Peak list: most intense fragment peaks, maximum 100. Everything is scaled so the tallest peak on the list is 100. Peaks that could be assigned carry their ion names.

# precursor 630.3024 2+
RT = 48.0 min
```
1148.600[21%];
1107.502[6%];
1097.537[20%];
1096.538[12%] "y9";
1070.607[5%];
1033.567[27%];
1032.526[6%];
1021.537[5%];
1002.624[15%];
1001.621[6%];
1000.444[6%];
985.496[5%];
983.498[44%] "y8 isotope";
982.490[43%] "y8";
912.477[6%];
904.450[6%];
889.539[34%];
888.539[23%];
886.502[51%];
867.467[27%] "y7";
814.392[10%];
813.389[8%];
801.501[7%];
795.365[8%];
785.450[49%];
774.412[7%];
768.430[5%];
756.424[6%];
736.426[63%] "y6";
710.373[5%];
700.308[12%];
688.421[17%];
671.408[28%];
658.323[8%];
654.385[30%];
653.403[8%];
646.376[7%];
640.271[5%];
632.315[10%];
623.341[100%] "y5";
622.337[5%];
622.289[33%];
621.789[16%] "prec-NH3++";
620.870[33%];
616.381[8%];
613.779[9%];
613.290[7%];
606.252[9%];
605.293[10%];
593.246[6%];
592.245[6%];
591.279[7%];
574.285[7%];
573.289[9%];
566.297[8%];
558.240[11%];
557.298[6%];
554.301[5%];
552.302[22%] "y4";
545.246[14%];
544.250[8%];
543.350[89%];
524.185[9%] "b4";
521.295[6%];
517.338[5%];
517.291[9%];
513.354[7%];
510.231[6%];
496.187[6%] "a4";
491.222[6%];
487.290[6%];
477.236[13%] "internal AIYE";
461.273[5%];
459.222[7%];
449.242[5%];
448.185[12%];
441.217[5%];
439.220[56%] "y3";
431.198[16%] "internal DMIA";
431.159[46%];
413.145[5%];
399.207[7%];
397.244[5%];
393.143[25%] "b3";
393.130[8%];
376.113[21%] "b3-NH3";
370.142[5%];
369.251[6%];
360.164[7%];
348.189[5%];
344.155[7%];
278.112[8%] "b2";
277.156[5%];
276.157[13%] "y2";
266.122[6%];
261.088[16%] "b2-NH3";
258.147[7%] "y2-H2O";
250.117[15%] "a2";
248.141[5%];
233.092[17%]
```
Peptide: YNDMIAIYEK
Match confidence: 0.99
PTMs: none | Theoretical neutral mass: 1258.5904 Da | Mass error: -0.1 ppm | Bonds covered: 8 of 9 | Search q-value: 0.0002 | Observed mass: 1258.590 Da | Peptide ends: one end was not made by the enzyme

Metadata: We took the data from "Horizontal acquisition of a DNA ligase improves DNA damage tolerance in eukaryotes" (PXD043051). Taxon: Adineta vaga. Sample conditions: material: whole animal soluble protein extract. Enzyme: trypsin. Tandem mass spectra were obtained on timsTOF Pro.